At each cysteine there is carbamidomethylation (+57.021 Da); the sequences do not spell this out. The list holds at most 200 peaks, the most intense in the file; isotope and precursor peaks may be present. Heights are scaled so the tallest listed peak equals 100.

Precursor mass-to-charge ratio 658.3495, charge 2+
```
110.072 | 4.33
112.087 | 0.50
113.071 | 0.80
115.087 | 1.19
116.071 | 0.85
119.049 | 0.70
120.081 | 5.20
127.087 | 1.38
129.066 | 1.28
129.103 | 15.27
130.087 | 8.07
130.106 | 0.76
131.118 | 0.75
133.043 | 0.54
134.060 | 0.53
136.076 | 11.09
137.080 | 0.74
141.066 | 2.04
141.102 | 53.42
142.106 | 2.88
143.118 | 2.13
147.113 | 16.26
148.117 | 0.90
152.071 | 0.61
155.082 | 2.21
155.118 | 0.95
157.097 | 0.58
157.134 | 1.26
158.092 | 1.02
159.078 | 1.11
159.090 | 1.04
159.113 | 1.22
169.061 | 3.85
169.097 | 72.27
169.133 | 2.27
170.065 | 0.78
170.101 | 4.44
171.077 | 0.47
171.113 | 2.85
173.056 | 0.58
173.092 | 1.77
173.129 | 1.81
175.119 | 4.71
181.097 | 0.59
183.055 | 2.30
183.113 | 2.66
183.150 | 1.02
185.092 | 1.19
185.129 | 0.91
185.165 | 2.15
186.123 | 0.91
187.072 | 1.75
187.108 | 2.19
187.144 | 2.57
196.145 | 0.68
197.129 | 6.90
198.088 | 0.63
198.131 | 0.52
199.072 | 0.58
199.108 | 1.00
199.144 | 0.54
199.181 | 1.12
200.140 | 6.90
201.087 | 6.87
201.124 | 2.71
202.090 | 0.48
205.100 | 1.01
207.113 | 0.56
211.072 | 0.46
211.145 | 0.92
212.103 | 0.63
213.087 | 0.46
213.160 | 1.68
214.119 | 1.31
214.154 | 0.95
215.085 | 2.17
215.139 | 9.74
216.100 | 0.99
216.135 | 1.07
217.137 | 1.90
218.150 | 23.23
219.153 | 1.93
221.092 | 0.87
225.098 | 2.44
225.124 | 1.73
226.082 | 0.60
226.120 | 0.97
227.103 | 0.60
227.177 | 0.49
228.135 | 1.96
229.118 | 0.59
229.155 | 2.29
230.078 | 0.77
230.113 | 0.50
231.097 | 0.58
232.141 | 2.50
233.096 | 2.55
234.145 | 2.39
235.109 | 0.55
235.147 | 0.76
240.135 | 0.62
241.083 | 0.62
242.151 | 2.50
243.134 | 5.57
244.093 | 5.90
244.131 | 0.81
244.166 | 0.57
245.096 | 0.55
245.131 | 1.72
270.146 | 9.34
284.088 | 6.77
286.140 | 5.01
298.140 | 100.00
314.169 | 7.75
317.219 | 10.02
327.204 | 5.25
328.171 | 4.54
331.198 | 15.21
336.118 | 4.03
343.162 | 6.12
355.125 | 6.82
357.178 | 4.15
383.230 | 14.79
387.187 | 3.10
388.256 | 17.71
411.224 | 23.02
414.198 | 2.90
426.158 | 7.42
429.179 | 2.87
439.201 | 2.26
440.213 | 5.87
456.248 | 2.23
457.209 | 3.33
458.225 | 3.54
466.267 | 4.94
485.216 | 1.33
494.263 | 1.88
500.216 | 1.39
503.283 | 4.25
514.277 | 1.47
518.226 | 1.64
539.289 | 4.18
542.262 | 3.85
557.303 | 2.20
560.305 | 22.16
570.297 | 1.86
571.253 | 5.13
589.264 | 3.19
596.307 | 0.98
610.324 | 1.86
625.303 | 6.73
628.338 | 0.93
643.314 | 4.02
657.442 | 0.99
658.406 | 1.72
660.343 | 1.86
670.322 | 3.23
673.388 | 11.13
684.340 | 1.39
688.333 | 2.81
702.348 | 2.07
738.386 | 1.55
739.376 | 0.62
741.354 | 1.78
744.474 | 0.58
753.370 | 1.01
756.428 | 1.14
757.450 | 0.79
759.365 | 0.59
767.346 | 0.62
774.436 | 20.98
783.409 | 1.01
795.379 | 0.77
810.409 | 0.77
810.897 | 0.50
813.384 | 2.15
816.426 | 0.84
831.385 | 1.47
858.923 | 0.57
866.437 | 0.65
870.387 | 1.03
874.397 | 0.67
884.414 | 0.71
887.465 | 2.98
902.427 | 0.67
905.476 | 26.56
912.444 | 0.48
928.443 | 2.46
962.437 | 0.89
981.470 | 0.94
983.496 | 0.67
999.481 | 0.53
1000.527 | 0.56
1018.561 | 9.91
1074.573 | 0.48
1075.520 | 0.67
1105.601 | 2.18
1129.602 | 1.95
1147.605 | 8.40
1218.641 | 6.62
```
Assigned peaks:
147.113 y1 +K
218.150 y2 +A
317.219 y3 +V
388.256 y4 +A
503.283 y5 +D
560.305 y6 +G
673.388 y7 +I
774.436 y8 +T
905.476 y9 +M
1018.561 y10 +I
1147.605 y11 +E
1218.641 y12 +A
169.097 b2 +PA
298.140 b3 +E
411.224 b4 +I
542.262 b5 +M
643.314 b6 +T
928.443 b9 +IGD
999.481 b10 +A
129.103 y1-H2O
130.087 y1-NH3
200.140 y2-H2O
201.124 y2-NH3
756.428 y8-H2O
887.465 y9-H2O
1129.602 y11-H2O
625.303 b6-H2O
738.386 b7-H2O
981.470 b10-H2O
141.102 a2
270.146 a3
383.230 a4
143.118 internal-IG-CO
159.078 internal-DA-CO
171.113 internal-IG
173.056 internal-GD
173.092 internal-AE-CO
187.072 internal-DA
187.144 internal-TI-CO
197.129 internal-TI-H2O
201.087 internal-AE
205.100 internal-MT-CO
215.085 internal-MT-H2O
215.139 internal-TI
217.137 internal-IM-CO
225.124 internal-EI-H2O
233.096 internal-MT
242.151 internal-AVA
243.134 internal-EI
244.093 internal-GDA
245.131 internal-IM
286.140 internal-IGD
314.169 internal-AEI
343.162 internal-GDAV
357.178 internal-IGDA
387.187 internal-TIGD
130.106 y1-H2O isotope
142.106 a2 isotope
148.117 y1 isotope
170.101 b2 isotope
198.131 internal-TI-H2O isotope
202.090 internal-AE isotope
219.153 y2 isotope
245.096 internal-GDA isotope
Candidate sequences:
- PAEIMTIGDAVAK [near certain]
Monoisotopic mass: 1314.6853 Da; Intensity explained: 71%; Backbone bonds with an ion: 12 of 12; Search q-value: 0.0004; Observed mass: 1314.684 Da

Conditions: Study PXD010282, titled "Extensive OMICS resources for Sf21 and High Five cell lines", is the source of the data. The study covers Spodoptera frugiperda and Trichoplusia ni. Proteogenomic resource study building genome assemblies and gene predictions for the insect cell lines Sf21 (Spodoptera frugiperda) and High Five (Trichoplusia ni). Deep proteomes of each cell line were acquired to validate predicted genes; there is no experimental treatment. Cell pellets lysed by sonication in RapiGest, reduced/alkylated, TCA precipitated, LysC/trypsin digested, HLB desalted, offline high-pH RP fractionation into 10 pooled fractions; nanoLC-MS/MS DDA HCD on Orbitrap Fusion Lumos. Peptides were produced with trypsin as the protease. Fragment m/z values are singly charged equivalents where a charge could be assigned, and as recorded otherwise.